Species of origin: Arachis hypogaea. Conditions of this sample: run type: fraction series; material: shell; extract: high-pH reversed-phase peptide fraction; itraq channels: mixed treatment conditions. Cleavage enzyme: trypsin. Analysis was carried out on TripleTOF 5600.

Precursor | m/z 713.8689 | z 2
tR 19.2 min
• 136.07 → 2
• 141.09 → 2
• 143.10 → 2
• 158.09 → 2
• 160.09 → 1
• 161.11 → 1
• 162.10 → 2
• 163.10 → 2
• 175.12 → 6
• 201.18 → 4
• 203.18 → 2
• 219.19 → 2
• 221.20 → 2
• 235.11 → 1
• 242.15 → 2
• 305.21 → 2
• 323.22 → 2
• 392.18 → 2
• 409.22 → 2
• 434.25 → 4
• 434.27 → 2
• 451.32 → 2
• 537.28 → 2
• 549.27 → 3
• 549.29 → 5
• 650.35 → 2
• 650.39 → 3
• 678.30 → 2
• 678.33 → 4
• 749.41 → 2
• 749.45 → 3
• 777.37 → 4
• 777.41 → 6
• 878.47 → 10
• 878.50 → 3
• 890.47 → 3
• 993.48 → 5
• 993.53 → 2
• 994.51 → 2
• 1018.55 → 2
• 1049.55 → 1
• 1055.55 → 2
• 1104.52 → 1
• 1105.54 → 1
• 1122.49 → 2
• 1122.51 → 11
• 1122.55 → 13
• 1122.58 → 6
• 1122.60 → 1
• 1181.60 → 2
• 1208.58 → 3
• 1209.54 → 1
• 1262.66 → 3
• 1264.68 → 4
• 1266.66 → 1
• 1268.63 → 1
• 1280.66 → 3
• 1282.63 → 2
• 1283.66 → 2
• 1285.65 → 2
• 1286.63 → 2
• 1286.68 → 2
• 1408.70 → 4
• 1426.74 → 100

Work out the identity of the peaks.
136.07 is imm Y, 158.09 is y1-NH3, 175.12 is y1, 305.21 is whole tag, 409.22 is y3, 434.25 is b1, 537.28 is y4, 549.29 is b2, 678.33 is b3, 777.41 is b4, 878.47 is y7, 890.47 is b5, 993.48 is y8, 1018.55 is b6, 1181.60 is b7

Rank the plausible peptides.
- (itraq8)-EDEVLQYAR - 99%